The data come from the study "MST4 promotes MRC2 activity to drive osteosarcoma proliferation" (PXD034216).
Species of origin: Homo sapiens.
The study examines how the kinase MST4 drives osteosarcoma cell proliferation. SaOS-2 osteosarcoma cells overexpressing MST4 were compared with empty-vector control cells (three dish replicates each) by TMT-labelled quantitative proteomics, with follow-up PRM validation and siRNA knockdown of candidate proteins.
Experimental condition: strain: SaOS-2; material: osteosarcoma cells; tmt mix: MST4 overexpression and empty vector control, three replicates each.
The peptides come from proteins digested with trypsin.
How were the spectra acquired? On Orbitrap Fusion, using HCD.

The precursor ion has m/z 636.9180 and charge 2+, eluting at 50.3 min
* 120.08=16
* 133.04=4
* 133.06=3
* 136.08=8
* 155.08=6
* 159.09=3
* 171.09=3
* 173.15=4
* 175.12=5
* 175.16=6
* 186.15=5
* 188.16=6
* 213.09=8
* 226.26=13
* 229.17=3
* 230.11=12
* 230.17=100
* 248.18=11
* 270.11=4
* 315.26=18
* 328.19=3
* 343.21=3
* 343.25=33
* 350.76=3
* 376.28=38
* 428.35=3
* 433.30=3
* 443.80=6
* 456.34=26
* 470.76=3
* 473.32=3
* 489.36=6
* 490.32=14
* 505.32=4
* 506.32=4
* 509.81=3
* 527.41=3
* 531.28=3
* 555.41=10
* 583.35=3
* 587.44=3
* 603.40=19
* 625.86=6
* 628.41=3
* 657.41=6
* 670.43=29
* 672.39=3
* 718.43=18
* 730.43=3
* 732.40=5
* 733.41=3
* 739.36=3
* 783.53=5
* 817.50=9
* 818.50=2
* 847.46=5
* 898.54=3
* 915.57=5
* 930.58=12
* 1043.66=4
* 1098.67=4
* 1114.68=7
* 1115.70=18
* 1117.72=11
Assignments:
intact tag 230.17
a1 315.26
LVD internal 328.19
b1 343.25
y1 376.28
a2 428.35
b2 456.34
y2 490.32
a3 527.41
b3 555.41
y3 603.40
precursor-NH3(2+) 628.41
b4 670.43
y4 718.43
y5 817.50
y6 930.58
Plausible peptides:
1. (tmt)-LLVDINK(tmt): almost certain
Modifications: a TMT 6/10/11-plex tag on the N-terminus and a TMT 6/10/11-plex tag on K7
Error: -0.3 ppm
Explained intensity: 57%
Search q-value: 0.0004
From protein: Outer kinetochore KNL1 complex subunit KNL1 (KNL1, Q8NG31)
Protein positions: 1970-1976
Neutral mass: 1271.821 Da